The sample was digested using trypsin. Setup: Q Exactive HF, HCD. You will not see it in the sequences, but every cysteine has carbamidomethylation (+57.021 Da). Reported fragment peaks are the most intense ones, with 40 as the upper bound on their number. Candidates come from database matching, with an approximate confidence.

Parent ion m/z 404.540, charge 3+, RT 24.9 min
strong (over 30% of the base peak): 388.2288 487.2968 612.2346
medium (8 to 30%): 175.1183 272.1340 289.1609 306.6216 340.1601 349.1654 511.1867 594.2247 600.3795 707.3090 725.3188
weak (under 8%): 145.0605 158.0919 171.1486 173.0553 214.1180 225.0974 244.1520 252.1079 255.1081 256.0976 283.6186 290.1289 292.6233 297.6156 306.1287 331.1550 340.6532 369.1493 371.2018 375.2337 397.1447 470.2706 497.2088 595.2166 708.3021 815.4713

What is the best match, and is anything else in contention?
N[Deamidated]GSHNTLVVNR [near certain]

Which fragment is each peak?
145.0605 a2 | 158.0919 y1-NH3 | 173.0553 b2 | 175.1183 y1 | 214.1180 internal-VN | 225.0974 internal-SH | 244.1520 y4(2+) | 252.1079 internal-HN | 256.0976 b5(2+) | 272.1340 y2-NH3 | 289.1609 y2 | 297.6156 b6-H2O(2+) | 306.6216 b6(2+) | 369.1493 a4 | 371.2018 y3-NH3 | 388.2288 y3 | 397.1447 b4 | 470.2706 y4-NH3 | 487.2968 y4 | 511.1867 b5 | 594.2247 b6-H2O | 600.3795 y5 | 612.2346 b6 | 707.3090 b7-H2O | 725.3188 b7 | 815.4713 y7

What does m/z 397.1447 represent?
The peak at m/z 397.1447 comes from b4, that is, the first 4 residues (NGSH), charge 1+.

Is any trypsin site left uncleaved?
No missed cleavages.

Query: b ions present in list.
b2, b4, b5, b6 and b7.